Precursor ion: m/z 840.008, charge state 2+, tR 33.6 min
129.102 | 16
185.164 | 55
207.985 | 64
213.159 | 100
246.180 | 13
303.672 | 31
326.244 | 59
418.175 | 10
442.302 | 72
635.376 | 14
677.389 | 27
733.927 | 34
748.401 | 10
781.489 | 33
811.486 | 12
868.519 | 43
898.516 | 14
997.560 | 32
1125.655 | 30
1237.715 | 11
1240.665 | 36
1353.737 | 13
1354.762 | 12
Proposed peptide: LVILDKESPNKPVVK
How sure: firm, 99%
Modified residues: none
Molecular formula: C77H135N19O22
Order not fixed by the main ion series: L1-V2, L4-D5, P9-K11, P12-V13, V14-K15
Marked peaks:
  129.102 y1-H2O
  185.164 a2
  213.159 b2
  246.180 y2
  326.244 b3
  442.302 y4
  677.389 y12^2+
  733.927 y13^2+
  781.489 y7
  811.486 b7
  868.519 y8
  898.516 b8
  997.560 y9
  1125.655 y10
  1237.715 b11

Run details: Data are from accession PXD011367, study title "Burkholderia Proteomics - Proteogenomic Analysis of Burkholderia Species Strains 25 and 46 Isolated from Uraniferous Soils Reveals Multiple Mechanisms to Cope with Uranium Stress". The sample was sourced from Burkholderia sp. H5.7(2011). The sample: strain: SRS-46; genome: SAMN08567954; material: cells; treatment: untreated (no uranium); dose: 0 µM uranium; time: 1 day; medium: 4 M medium with 0.04% yeast extract. The peptides come from proteins digested with trypsin. The instrument in this experiment was Q Exactive.